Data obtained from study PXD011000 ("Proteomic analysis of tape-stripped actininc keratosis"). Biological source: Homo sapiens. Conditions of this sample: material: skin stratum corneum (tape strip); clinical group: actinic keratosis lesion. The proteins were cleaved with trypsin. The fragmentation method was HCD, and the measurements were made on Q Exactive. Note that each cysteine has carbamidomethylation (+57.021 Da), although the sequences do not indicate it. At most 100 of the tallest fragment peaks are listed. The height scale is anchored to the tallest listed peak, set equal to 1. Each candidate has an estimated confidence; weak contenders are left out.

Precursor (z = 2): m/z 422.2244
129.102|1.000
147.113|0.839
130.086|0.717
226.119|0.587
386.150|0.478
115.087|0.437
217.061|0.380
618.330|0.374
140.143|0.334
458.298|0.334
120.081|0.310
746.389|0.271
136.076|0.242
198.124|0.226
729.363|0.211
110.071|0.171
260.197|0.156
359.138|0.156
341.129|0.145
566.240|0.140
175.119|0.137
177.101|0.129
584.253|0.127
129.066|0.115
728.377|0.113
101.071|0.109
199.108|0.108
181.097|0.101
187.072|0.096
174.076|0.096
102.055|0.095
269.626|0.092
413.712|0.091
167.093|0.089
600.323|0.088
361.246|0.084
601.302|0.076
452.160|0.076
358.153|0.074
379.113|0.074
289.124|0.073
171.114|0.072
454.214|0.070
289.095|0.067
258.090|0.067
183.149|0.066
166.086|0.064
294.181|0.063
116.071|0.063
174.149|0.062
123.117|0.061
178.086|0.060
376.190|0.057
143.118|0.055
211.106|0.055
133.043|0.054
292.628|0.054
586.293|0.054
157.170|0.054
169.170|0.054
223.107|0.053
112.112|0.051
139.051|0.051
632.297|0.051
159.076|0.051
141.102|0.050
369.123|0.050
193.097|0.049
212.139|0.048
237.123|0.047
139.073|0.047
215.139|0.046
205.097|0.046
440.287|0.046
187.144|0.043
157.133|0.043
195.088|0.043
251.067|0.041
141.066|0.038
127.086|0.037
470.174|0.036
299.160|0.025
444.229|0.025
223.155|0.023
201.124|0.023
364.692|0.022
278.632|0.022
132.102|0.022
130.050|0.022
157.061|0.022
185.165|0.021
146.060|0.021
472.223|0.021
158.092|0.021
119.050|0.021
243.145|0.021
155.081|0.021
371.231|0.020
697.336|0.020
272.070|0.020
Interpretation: PQCPTIK
Confidence in the match: very high
Modifications: only the fixed ones | Formula: C36H62N10O11S | Theoretical neutral mass: 842.4320 Da | Precursor mass error: +2.6 ppm | Matched intensity: 59% | Bond coverage: 6 of 6 | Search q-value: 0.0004 | Source protein: Cathepsin B (CTSB, P07858) | Position in protein: 91-97 | Termini: one end was not made by the enzyme
Peak annotations:
imm(Q): 101.071
y1-H2O: 129.102
y1-NH3: 130.086
imm(C(cam)): 133.043
y1: 147.113
internal-PT-CO: 171.114
internal-PT-H2O: 181.097
internal-TI-CO: 187.144
a2: 198.124
internal-PT: 199.108
internal-TI: 215.139
b2: 226.119
internal-CP: 258.090
y2: 260.197
internal-QC: 289.095
internal-CPT-H2O: 341.129
a3: 358.153
internal-CPT: 359.138
y3: 361.246
y6-H2O(2+): 364.692
b3-NH3: 369.123
b3: 386.150
prec-NH3(2+): 413.712
y4-H2O: 440.287
y4: 458.298
internal-CPTI: 472.223
b5-H2O: 566.240
b5: 584.253
y5-H2O: 600.323
y5-NH3: 601.302
y5: 618.330
b6: 697.336
y6-H2O: 728.377
y6-NH3: 729.363
y6: 746.389